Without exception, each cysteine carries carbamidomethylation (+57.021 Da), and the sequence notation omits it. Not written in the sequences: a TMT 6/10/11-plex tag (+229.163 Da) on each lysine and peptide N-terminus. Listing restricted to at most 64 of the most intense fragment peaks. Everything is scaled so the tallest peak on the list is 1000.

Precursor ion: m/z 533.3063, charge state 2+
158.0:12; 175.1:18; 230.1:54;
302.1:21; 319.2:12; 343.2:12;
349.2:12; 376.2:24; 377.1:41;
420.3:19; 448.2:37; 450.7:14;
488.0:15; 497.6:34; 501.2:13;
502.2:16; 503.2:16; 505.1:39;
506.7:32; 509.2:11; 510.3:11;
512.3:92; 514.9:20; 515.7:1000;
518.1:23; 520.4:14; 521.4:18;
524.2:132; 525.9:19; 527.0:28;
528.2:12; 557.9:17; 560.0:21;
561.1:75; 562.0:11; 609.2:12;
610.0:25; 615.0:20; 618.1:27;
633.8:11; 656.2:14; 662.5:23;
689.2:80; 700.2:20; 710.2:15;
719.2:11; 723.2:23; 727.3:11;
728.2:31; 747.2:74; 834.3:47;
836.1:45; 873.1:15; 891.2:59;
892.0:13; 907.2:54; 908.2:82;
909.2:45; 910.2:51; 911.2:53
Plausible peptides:
1. FALWSGR 99%
Modified residues: only the fixed ones
Molecular formula: C48[13C]4H77N12[15N]O11
Calculated mass: 1064.5970 Da
Precursor error: +1.0 ppm
Intensity explained: 23%
Bonds covered: 6 of 6
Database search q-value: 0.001
Order not fixed by the main ion series: none
Peak assignments: {"302.1": "y3-NH3+", "377.1": "b1+", "448.2": "b2+", "505.1": "y4+", "524.2": "precursor-H2O++", "561.1": "b3+", "562.0": "b3+ iso1", "618.1": "y5+", "689.2": "y6+", "747.2": "b4+", "834.3": "b5+", "891.2": "b6+", "892.0": "b6+ iso1"}

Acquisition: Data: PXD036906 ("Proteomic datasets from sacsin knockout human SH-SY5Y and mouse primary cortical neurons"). Sample: Mus musculus. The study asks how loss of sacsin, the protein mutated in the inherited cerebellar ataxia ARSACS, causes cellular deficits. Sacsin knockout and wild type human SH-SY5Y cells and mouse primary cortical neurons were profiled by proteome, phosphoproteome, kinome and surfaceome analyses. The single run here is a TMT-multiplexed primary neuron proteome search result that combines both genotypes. The enzyme used for digestion was trypsin. Fragmentation used: CID. Expect fragment mass errors of up to 0.5 m/z.